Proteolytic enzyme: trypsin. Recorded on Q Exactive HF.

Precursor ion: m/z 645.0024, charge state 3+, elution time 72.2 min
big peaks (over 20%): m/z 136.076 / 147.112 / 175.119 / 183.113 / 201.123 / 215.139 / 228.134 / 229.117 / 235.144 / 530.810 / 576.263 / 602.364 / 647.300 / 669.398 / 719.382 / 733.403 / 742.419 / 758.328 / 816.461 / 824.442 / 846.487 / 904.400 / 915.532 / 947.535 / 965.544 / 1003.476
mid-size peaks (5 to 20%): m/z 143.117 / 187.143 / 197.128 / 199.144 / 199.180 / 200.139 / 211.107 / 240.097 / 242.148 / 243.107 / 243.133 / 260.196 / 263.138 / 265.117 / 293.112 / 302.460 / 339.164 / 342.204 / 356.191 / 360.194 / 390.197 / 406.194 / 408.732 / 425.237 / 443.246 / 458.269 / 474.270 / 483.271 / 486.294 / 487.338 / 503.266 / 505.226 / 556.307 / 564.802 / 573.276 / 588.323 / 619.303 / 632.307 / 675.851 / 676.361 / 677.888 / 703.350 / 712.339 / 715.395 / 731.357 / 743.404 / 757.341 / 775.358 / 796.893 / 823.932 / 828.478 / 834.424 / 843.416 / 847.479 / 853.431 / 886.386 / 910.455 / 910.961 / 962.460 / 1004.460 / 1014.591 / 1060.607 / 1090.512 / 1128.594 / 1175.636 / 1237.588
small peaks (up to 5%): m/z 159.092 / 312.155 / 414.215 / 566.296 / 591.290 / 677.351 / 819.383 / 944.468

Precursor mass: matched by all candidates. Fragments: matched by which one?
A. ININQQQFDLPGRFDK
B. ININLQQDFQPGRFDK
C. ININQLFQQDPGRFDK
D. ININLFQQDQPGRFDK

Answer: C

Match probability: 0.99
Peaks accounted for:
y1: 147.112
a2: 200.139
b2-NH3: 211.107
b2: 228.134
y6++: 360.194
b5-NH3: 566.296
y10++: 619.303
y11++: 675.851
y6: 719.382
y12-NH3++: 731.357
y13++: 796.893
y7: 834.424
y14++: 853.431
y15++: 910.455
y15++ 13C: 910.961
y8-H2O: 944.468
y8: 962.460
y9: 1090.512
y10: 1237.588